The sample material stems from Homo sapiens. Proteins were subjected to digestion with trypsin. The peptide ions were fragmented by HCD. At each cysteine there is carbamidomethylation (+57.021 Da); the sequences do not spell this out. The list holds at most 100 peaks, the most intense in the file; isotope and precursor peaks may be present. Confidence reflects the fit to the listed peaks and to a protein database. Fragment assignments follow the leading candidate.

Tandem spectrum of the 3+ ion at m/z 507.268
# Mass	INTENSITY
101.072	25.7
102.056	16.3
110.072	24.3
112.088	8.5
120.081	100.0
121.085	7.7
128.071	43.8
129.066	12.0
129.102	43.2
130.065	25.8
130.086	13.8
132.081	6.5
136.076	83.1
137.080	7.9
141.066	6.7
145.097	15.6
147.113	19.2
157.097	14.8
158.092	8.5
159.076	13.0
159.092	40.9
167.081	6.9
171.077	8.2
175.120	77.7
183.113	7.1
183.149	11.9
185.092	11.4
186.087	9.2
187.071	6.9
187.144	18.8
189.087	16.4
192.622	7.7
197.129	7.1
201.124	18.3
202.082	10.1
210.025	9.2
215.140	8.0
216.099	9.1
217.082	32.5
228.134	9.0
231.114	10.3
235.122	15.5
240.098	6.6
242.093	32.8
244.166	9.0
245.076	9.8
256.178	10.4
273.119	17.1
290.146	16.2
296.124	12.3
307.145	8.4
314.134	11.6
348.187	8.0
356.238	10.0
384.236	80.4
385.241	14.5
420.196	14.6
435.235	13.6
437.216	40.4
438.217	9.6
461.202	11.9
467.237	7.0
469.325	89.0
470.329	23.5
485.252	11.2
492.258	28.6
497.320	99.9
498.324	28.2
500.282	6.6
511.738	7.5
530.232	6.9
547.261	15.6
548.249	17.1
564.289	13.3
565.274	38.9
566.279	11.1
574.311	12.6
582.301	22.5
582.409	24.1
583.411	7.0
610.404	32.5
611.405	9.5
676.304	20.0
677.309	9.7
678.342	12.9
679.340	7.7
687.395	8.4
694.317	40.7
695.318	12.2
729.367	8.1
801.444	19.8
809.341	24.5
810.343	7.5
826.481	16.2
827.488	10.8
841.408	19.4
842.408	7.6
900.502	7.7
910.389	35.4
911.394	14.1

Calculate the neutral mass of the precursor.
(m/z − 1.00728) × 3 = 1518.782 Da.

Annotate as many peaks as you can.
175.120 = y1 +R, 290.146 = y2 +D, 437.216 = y3 +F, 565.274 = y4 +Q, 694.317 = y5 +E, 809.341 = y6 +D, 910.389 = y7 +T, 256.178 = b2 +RV, 384.236 = b3 +Q, 192.622 = b3++, 497.320 = b4 +I, 610.404 = b5 +L, 826.481 = b7 +TD, 158.092 = y1-NH3, 273.119 = y2-NH3, 547.261 = y4-H2O, 548.249 = y4-NH3, 676.304 = y5-H2O, 120.081 = b2-NH3++, 356.238 = a3, 469.325 = a4, 582.409 = a5, 101.072 = Q immonium, 102.056 = E immonium, 112.088 = R-NH3 immonium, 385.241 = b3 M+1, 438.217 = y3 M+1, 470.329 = a4 M+1, 498.324 = b4 M+1, 566.279 = y4 M+1, 583.411 = a5 M+1, 611.405 = b5 M+1, 677.309 = y5-H2O M+1, 695.318 = y5 M+1, 810.343 = y6 M+1, 827.488 = b7 M+1, 911.394 = y7 M+1

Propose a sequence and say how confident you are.
RVQILTDEQFDR [very strong]

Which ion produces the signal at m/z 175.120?
m/z 175.120 is due to y1, that is, the last residue (R), charge 1+.

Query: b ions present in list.
b2, b3, b4, b5 and b7.

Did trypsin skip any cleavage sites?
The sequence shows 1: after R1.

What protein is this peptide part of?
EF-hand calcium-binding domain-containing protein 6 (EFCAB6, Q5THR3), residues 1208 to 1219.